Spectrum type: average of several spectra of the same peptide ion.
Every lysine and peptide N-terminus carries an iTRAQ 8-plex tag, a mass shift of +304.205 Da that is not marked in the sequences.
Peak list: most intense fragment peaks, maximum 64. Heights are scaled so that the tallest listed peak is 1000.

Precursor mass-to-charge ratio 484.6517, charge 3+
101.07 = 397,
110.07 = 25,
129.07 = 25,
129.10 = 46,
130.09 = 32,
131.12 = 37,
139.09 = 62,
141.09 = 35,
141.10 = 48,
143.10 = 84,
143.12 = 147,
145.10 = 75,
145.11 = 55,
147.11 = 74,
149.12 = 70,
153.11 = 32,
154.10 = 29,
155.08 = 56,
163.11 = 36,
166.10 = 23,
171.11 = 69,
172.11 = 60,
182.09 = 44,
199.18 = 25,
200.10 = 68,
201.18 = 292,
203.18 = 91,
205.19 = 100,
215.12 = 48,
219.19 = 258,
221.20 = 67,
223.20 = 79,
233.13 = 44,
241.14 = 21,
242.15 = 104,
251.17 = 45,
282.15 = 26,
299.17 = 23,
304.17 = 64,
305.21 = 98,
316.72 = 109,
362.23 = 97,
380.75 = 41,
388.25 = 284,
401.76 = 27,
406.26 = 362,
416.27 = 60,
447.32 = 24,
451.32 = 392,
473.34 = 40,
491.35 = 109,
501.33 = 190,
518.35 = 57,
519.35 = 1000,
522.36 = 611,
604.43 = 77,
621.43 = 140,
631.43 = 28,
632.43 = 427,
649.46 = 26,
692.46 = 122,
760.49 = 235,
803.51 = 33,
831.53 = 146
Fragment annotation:
101.07: imm(Q)
143.12: int. AV-CO
171.11: int. AV
172.11: int. QA-CO
200.10: int. QA
242.15: int. IQ
299.17: int. QAV
305.21: whole tag
406.26: b1
451.32: y1
491.35: a2
501.33: b2-H2O
519.35: b2
522.36: y2
604.43: a3
621.43: y3
632.43: b3
692.46: y4
760.49: b4
831.53: b5
Best match: TLIQAVAK (high, 99%)
Mods: only the fixed ones
Formula: C52[13C]14H118N16[15N]2O17
Intensity explained: 62%
From protein: Alanine--tRNA ligase (alaS, P00957)
Residues whose order the peaks leave open: none

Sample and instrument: The material is from Escherichia coli. Note that fragmentation was by HCD.